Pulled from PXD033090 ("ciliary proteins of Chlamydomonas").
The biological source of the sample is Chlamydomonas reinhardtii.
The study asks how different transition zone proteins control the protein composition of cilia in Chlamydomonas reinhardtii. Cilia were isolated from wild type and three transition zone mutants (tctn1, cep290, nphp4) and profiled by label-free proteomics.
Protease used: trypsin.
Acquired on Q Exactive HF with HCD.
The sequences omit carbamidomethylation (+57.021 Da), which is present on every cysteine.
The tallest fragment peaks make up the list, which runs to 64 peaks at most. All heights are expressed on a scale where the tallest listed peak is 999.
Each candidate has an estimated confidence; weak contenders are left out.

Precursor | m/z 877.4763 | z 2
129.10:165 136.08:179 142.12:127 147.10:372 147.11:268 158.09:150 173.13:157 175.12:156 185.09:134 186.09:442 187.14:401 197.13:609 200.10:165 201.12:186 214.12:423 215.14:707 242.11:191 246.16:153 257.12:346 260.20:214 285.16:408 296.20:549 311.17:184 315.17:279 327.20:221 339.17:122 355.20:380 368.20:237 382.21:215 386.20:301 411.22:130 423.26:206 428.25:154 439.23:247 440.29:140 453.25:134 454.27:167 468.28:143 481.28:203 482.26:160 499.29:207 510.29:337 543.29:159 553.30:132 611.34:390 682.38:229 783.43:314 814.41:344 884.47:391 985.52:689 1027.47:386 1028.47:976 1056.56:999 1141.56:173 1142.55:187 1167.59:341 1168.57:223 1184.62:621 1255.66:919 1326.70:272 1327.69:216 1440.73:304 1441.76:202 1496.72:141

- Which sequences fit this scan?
  LTVNAAQATTTATSYLK (0.99)

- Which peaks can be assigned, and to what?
  129.10 = y1-H2O; 136.08 = imm. Y; 147.11 = y1; 158.09 = internal-NA-CO; 173.13 = internal-TV-CO; 186.09 = internal-NA; 187.14 = a2; 197.13 = b2-H2O; 200.10 = internal-AQ; 201.12 = internal-TV; 214.12 = internal-VN; 215.14 = b2; 257.12 = internal-NAA; 260.20 = y2; 285.16 = internal-VNA; 296.20 = b3-H2O; 315.17 = internal-TVN; 386.20 = internal-TVNA; 411.22 = b4-NH3; 423.26 = y3; 428.25 = b4; 481.28 = b5-H2O; 482.26 = b5-NH3; 499.29 = b5; 510.29 = y4; 553.30 = b6-NH3; 611.34 = y5; 682.38 = y6; 783.43 = y7; 884.47 = y8; 985.52 = y9; 1056.56 = y10; 1167.59 = y11-NH3; 1184.62 = y11; 1255.66 = y12; 1326.70 = y13; 1440.73 = y14

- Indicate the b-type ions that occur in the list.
  b2, b4 and b5.